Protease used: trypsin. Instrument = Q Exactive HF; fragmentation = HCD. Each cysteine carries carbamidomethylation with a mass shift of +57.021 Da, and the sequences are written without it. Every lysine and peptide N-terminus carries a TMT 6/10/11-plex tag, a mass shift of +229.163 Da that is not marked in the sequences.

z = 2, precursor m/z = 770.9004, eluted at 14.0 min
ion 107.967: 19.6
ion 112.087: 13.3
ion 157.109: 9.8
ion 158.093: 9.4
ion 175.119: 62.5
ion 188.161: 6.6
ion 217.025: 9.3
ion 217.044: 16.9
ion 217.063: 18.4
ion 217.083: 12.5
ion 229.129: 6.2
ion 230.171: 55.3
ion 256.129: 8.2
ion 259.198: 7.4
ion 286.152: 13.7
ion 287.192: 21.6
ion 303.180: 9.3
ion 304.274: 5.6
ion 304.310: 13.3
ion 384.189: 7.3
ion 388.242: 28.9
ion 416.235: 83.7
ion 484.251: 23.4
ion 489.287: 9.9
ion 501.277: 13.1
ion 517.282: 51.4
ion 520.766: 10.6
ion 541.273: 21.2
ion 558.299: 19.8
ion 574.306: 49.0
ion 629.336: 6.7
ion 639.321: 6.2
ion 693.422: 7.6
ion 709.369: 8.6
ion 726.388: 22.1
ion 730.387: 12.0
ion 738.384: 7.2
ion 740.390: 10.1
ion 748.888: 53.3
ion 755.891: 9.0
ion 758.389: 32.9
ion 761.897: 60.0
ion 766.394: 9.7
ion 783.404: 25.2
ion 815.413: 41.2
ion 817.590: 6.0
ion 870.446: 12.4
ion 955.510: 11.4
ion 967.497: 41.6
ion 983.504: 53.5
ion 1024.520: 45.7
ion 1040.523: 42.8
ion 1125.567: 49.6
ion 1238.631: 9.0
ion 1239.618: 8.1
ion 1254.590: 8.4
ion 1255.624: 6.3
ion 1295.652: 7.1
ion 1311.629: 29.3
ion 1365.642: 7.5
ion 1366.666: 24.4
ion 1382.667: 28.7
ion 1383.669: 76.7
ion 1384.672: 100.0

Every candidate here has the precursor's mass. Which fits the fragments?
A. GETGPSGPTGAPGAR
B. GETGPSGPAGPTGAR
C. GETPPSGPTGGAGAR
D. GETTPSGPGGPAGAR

(B)

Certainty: 99%
Peak labels: 112.087 (imm R-NH3); 157.109 (y1-H2O); 158.093 (y1-NH3); 175.119 (y1); 229.129 (y2-NH3); 230.171 (cleaved tag); 256.129 (internal-TGP); 259.198 (a1); 286.152 (y3-NH3); 287.192 (b1); 303.180 (y3); 388.242 (a2); 416.235 (b2); 484.251 (y11 2+); 489.287 (a3); 501.277 (y5); 517.282 (b3); 541.273 (y6-NH3); 558.299 (y6); 574.306 (b4); 629.336 (y7); 709.369 (y8-NH3); 726.388 (y8); 758.389 (b6); 761.897 (precursor-H2O 2+); 766.394 (y9-NH3); 783.404 (y9); 815.413 (b7); 870.446 (y10); 955.510 (a9); 967.497 (y11); 983.504 (b9); 1024.520 (y12); 1040.523 (b10); 1125.567 (y13); 1238.631 (b12); 1295.652 (b13); 1366.666 (b14)